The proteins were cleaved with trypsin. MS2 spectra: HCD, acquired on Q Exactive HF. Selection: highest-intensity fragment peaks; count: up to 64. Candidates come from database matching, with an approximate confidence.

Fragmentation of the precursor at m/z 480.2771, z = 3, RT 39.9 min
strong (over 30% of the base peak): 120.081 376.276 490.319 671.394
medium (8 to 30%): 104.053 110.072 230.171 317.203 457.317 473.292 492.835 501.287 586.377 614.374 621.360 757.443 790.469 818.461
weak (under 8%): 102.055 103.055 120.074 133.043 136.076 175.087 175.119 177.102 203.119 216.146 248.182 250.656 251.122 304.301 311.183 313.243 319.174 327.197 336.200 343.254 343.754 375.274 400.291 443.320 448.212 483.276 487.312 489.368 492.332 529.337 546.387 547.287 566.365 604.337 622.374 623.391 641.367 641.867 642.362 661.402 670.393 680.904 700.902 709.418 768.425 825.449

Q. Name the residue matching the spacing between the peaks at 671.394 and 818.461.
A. The gap equals 147.067 and corresponds to phenylalanine (F), which has a residue mass of 147.068.

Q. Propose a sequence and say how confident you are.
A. (tmt)-SPSIGFMNK(tmt)
Est. probability: 99%
Alternatives: n/a

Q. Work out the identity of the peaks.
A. 120.081 is imm(F), 490.319 is y2, 376.276 is y1, 671.394 is b5, 230.171 is tag ion, 501.287 is b3, 621.360 is y3, 104.053 is imm(M), 818.461 is b6, 473.292 is a3, 614.374 is b4, 790.469 is a6, 317.203 is b1, 586.377 is a4, 483.276 is b3-H2O, 604.337 is y3-NH3, 825.449 is y5, 768.425 is y4, 311.183 is y3^2